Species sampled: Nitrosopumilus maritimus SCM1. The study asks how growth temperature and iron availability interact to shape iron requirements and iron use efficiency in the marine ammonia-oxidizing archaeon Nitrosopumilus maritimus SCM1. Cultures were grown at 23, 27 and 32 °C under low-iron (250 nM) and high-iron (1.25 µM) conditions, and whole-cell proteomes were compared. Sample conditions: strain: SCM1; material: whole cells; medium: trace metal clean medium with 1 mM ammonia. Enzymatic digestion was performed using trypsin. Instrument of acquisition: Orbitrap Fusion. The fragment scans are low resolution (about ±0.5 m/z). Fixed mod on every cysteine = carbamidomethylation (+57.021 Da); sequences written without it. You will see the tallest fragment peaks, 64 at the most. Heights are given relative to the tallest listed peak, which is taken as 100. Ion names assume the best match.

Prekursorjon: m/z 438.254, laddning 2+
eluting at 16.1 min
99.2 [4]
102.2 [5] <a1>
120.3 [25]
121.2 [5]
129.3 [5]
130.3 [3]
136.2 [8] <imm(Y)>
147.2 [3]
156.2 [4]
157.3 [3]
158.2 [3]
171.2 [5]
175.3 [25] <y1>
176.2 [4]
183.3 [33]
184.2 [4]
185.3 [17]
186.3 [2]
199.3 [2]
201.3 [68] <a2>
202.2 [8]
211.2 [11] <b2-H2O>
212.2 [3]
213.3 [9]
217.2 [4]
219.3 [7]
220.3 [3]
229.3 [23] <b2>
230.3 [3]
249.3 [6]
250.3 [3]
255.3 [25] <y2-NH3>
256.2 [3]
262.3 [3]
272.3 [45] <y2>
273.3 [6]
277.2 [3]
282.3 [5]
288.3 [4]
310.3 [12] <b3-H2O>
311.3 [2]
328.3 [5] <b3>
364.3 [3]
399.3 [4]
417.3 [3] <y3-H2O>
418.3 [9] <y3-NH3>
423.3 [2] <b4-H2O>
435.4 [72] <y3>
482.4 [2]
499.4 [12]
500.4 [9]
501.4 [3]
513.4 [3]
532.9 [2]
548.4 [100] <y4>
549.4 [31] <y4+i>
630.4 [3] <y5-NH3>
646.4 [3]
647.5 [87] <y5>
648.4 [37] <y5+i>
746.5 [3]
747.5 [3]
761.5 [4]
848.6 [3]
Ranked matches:
1. EVVLYPR, 99%
Modified residues: none | Calculated mass: 874.4913 Da | Matched intensity: 70% | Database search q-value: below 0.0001 | Protein: Aspartate--tRNA ligase (aspS, A9A4I4) | Location: 415-421 | Species: Nitrosopumilus maritimus | Observed mass: 874.493 Da